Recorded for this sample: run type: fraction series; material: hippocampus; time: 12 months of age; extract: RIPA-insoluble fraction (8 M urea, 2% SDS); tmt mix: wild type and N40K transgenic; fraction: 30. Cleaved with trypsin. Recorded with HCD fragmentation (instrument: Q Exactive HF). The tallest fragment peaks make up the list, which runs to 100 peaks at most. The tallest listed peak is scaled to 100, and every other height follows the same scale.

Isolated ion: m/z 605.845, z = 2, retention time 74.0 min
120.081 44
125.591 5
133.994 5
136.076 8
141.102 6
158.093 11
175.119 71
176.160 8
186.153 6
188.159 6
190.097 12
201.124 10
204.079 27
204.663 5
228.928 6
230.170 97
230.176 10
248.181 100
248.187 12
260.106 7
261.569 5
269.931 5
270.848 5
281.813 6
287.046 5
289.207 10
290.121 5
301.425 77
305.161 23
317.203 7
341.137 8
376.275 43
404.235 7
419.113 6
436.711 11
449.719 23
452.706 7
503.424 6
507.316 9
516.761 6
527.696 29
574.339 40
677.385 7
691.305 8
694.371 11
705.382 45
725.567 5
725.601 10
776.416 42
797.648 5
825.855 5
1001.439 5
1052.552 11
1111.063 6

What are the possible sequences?
[TMT6plex]-SSLGMALFR, probability 0.99

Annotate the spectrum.
120.081,immonium F
158.093,y1-NH3
175.119,y1
230.170,whole tag
260.106,int. GMA
289.207,a1
305.161,y2-NH3
317.203,b1
404.235,b2
574.339,b4
677.385,a5
694.371,y6
705.382,b5
776.416,b6

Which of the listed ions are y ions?
y1 and y6.